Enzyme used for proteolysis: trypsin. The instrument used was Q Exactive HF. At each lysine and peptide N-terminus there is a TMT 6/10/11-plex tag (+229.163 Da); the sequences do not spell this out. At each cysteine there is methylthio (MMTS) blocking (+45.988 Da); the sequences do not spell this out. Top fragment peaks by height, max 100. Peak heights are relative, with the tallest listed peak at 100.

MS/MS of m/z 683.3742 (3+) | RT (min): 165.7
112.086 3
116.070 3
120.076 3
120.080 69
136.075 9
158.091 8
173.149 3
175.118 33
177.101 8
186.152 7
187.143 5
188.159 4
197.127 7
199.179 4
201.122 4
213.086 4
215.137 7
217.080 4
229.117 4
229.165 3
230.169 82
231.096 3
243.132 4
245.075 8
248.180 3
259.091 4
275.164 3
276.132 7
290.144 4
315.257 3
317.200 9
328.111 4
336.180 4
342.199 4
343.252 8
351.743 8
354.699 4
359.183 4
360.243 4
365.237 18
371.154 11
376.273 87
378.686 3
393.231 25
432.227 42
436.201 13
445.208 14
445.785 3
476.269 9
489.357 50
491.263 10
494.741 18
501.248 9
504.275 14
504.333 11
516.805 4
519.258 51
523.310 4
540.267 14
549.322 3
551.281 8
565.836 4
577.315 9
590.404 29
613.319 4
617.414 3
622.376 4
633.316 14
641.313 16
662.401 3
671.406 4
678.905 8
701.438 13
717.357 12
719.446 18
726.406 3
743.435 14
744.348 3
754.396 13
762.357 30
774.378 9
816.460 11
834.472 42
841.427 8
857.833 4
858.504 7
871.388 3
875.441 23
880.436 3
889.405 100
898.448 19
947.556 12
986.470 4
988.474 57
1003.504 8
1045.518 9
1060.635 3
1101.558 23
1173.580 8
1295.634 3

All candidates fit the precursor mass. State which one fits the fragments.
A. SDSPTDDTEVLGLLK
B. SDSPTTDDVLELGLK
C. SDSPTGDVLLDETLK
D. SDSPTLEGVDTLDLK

C = SDSPTGDVLLDETLK. The counts of b and y ions that match are 6 for A, 6 for B, 15 for C and 7 for D.

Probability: 0.99
Identified fragments:
187.143,TL-CO internal
197.127,TL-H2O internal
201.122,LD-CO internal
213.086,ET-H2O internal
215.137,TL internal
217.080,DE-CO internal
229.117,LD internal
230.169,intact tag
231.096,ET internal
245.075,DE internal
317.200,b1
342.199,LLD internal
371.154,PTGD internal
376.273,y1
432.227,b2
489.357,y2
491.263,a3
501.248,b3-H2O
519.258,b3
590.404,y3
701.438,y4-H2O
717.357,b5
719.446,y4
774.378,b6
816.460,y5-H2O
834.472,y5
871.388,b7-H2O
889.405,b7
947.556,y6
988.474,b8
1060.635,y7
1101.558,b9
Looks chimeric with: YM(+15.99)TISGFQIEETIDR, charge 3, m/z 683.34; its peaks: y1 175.118, y2 290.144, y4 504.275, b2 540.267, y5 633.316, b3 641.313, b4 754.396, y6 762.357, b5 841.427, y7 875.441, b6 898.448, y8 1003.504, b7 1045.518, b8 1173.580